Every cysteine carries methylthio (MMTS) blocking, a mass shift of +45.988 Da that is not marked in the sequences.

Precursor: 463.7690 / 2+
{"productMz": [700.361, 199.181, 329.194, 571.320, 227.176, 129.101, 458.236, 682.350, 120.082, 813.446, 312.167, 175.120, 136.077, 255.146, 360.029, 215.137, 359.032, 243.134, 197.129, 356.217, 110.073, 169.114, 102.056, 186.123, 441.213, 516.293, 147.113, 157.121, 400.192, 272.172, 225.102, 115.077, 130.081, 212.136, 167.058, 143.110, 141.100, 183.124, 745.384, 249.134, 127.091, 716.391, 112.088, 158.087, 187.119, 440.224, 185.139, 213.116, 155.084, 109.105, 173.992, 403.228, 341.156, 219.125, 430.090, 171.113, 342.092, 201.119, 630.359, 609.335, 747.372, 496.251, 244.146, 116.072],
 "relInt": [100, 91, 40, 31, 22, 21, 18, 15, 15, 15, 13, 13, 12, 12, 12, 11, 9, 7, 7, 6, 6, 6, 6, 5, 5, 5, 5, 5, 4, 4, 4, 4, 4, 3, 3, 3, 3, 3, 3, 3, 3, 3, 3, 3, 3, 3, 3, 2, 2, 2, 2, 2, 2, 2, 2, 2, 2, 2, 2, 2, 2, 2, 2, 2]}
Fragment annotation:
- y1, 175.120
- y2, 272.172
- y3, 329.194
- y4, 458.236
- y5, 571.320
- y6, 700.361
- y7, 813.446
- b2, 227.176
- b3, 356.217
- y2-NH3, 255.146
- y3-NH3, 312.167
- y4-H2O, 440.224
- y4-NH3, 441.213
- y6-H2O, 682.350
- a2, 199.181
- internal-IE, 243.134
- imm E, 102.056
- imm R-NH3, 112.088
Assignment: LIEIEGPR 99%
PTMs: none | Formula: C41H71N11O13 | Monoisotopic mass: 925.5233 Da | Share of listed intensity explained: 66% | Cleavages seen: 7 of 7 | Observed mass: 925.523 Da

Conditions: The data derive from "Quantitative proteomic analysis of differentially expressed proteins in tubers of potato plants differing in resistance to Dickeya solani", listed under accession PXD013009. The sample was prepared from Solanum tuberosum. Lyophilized tuber tissue solubilized in ammonium bicarbonate/SDS, acetone precipitated, Lys-C and trypsin digested; nanoACQUITY BEH C18 nano-LC (5-35% acetonitrile, 180 min) coupled to Q Exactive, data-dependent MS/MS. Conditions of this sample: material: tuber tissue. Digestion of the proteins employed trypsin. Data acquired on Q Exactive.